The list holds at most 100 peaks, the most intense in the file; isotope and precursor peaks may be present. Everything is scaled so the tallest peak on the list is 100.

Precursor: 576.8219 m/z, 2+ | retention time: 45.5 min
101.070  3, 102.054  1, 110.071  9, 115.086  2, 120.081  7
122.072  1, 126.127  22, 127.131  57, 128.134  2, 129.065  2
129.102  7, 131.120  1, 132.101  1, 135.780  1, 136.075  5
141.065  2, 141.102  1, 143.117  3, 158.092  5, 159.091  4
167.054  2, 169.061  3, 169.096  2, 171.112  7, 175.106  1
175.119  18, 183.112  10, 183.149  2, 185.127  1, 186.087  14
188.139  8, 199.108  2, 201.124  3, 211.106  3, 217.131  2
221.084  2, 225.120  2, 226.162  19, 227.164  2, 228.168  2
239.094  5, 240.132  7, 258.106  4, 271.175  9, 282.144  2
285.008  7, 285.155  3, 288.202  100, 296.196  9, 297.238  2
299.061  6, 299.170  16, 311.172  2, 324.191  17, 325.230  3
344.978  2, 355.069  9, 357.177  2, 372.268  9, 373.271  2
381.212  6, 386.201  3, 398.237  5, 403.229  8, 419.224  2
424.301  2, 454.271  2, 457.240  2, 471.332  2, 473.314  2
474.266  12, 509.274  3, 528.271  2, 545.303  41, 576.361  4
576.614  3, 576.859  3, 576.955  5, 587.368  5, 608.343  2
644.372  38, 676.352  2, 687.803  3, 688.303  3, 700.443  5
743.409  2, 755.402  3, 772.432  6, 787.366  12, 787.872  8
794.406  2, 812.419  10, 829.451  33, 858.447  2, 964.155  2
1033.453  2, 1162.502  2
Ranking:
1. (pyro)-QLVGEVAANIR, 0.90
Formula: C50H85N15O16; Theoretical neutral mass: 1151.6299 Da; Precursor mass error: -0.5 ppm; Explained intensity: 34%; Backbone bonds with an ion: 5 of 10; Protein match: Large ribosomal subunit protein uL6 (rplF, A0AA45R2C3); Stretches of unproven order: Q1-L2, E5-N9
Fragment assignments: immonium Q = 101.070, immonium E = 102.054, y1-17 = 158.092, y1 = 175.119, b2 = 225.120, y2-17 = 271.175, y2 = 288.202, a3 = 296.196, internal-ANI = 299.170, b3 = 324.191, internal-GEVA = 357.177, b4 = 381.212, y7-17 = 755.402, y7 = 772.432, y8-17 = 812.419, y8 = 829.451

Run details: The analysed material came from Actinosynnema pretiosum. Experimental condition: strain: ATCC 31280; material: mycelium cell lysate; genotype: wild type; extract: photoaffinity probe pull-down, streptavidin enrichment; tmt mix: dead-YNE control probe (126) and QG-YNE AP-3 probe (127). The digesting enzyme was trypsin. Run on Orbitrap Fusion Lumos, fragmented with HCD.